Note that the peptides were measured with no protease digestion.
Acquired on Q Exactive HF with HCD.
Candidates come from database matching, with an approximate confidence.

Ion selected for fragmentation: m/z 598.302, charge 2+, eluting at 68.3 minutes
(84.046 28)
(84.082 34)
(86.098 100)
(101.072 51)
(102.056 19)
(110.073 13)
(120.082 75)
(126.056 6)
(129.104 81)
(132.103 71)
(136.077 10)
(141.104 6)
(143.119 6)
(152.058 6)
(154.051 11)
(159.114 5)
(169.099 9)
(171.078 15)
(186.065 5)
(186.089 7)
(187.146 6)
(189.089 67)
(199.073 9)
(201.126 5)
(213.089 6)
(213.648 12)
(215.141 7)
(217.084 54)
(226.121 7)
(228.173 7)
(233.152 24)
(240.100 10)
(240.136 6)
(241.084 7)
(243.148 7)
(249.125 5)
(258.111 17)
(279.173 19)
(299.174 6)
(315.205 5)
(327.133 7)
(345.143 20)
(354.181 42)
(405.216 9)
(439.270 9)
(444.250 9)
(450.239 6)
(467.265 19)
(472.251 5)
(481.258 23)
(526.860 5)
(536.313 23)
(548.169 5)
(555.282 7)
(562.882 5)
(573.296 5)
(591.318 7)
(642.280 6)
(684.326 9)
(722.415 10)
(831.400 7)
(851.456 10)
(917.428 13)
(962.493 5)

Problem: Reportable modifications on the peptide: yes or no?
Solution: The answer is no.

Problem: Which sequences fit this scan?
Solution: SEQESVKEFL
Certainty: 0.99

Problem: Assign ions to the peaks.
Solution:
84.046 → E-H2O immonium
84.082 → K-NH3 immonium
86.098 → L/I immonium
101.072 → Q immonium
102.056 → E immonium
120.082 → F immonium
132.103 → y1
189.089 → a2
199.073 → b2-H2O
217.084 → b2
228.173 → internal VK
240.100 → internal EQ-H2O
258.111 → internal EQ
279.173 → y2
315.205 → internal SVK
327.133 → b3-H2O
345.143 → b3
405.216 → internal KEF
444.250 → internal ESVK
481.258 → y8-H2O^2
536.313 → y4
642.280 → b6-H2O
722.415 → y6
851.456 → y7
917.428 → b8
962.493 → y8-NH3

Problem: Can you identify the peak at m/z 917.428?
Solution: The peak at m/z 917.428 is assigned to b8, which represents the first 8 residues (SEQESVKE), charge 1+.

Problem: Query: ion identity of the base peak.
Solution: The ion observed at m/z 86.098 is L/I immonium. It represents the immonium ion of leucine or isoleucine.

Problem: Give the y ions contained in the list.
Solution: y1, y2, y4, y6 and y7.